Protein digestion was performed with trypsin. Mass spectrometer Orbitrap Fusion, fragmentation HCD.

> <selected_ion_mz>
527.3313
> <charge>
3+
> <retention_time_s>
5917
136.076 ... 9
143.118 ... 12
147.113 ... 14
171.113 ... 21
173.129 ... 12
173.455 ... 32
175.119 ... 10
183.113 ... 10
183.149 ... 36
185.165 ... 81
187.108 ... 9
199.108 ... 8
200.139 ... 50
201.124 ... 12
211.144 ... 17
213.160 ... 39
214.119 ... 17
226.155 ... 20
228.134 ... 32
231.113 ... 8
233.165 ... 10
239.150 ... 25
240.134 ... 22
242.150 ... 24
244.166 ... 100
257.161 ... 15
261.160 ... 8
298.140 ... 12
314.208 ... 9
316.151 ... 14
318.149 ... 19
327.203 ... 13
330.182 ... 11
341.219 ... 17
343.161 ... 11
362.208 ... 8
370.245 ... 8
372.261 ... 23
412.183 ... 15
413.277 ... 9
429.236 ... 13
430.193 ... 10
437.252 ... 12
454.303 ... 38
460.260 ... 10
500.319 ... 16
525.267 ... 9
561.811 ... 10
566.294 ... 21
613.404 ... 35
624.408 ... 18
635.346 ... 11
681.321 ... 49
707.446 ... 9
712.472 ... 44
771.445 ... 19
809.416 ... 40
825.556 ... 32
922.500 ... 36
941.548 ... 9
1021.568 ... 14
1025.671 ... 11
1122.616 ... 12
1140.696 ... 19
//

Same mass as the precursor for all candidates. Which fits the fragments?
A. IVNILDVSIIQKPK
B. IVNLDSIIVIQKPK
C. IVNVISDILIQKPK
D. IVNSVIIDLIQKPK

(B)
Matching b and y ions: 8 for A, 12 for B, 7 for C and 7 for D.

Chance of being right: 99%
Fragment annotation:
147.113 y1
185.165 a2
213.160 b2
226.155 y2-H2O
242.150 y4-NH3^2
244.166 y2
298.140 internal LDS-H2O
314.208 internal SII
316.151 internal LDS
327.203 b3
341.219 internal VIQ
343.161 internal NLD
370.245 internal IQK
372.261 y3
413.277 y7^2
429.236 internal LDSI
430.193 internal NLDS
454.303 internal IVIQ
500.319 y4
613.404 y5
712.472 y6
825.556 y7
1025.671 y9
1140.696 y10
Probably co-isolated: TPLFTVLKDEYVR [z=3] - y1 175.119, b2 199.108, y3 437.252, y4 566.294, y5 681.321, y6 809.416, y7 922.500, y8 1021.568, y9 1122.616